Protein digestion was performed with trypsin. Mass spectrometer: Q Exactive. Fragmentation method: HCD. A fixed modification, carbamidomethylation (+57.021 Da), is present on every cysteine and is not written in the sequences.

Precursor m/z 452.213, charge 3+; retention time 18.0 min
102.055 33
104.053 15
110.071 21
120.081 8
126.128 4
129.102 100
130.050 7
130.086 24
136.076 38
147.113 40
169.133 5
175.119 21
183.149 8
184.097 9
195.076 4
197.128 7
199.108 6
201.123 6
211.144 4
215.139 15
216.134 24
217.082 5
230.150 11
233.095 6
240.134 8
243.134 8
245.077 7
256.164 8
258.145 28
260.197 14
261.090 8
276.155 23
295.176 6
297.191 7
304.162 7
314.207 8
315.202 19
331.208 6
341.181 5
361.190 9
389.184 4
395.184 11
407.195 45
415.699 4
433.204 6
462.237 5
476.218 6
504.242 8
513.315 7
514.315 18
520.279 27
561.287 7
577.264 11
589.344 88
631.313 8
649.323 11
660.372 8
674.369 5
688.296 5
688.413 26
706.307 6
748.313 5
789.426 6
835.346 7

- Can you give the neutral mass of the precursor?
  Subtract 1.00728 from the m/z and multiply the result by 3: 1353.617 Da.

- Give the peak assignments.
  147.113 → y1 +K
276.155 → y2 +E
407.195 → y3 +M
520.279 → y4 +I
649.323 → y5 +E
230.150 → b2 +TK
361.190 → b3 +M
462.237 → b4 +T
577.264 → b5 +D
706.307 → b6 +E
835.346 → b7 +E
129.102 → y1-H2O
130.086 → y1-NH3
258.145 → y2-H2O
389.184 → y3-H2O
631.313 → y5-H2O
688.296 → b6-H2O
476.218 → int. KMTD
102.055 → immonium E
104.053 → immonium M

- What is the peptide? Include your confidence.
  TKMTDEEIMEK, high

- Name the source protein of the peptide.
  Serine/threonine-protein kinase PAK 2 (PAK2, Q13177), residues 225 to 235.